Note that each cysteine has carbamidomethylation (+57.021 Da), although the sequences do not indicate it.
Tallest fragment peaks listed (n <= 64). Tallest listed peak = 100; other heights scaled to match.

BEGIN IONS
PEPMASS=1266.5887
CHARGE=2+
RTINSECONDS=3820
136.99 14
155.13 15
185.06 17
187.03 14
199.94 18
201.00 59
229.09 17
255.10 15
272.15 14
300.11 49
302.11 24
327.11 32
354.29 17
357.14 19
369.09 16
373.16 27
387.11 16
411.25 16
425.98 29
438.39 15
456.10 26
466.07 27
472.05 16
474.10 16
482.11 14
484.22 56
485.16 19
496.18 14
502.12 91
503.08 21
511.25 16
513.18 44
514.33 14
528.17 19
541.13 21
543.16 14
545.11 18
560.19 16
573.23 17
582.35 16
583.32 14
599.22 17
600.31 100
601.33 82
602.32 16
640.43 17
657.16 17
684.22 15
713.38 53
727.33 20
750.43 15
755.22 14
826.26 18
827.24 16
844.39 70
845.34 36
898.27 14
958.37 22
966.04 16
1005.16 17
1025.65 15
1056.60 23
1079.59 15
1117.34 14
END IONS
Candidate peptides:
  AEVSDVGNAVLDGADCVM[+15.9949]LSGETAK[+8.0142] 99%
Calculated mass: 2531.1611 Da; Explained intensity: 45%; Protein match: Pyruvate kinase 2 (PYK2, P52489); Species: Saccharomyces cerevisiae; Precursor neutral mass: 2531.163 Da
Peak identities:
mz,ion
136.99,y1-H2O
155.13,y1
201.00,b2
272.15,a3
300.11,b3
327.11,y3
369.09,b4-H2O
387.11,b4
456.10,y4
474.10,a5
484.22,b5-H2O
485.16,b5-H2O 13C
496.18,y5-NH3
502.12,b5
503.08,b5 13C
513.18,y5
514.33,y5 13C
573.23,a6
600.31,y6
713.38,y7
755.22,b8-NH3
826.26,b9-NH3

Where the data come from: Origin (species): Saccharomyces cerevisiae. Sample details: material: chromatin fraction. The peptides come from proteins digested with trypsin. Instrument used: Orbitrap Fusion. Fragmentation used: HCD. Fragment m/z values are accurate only to about 0.5.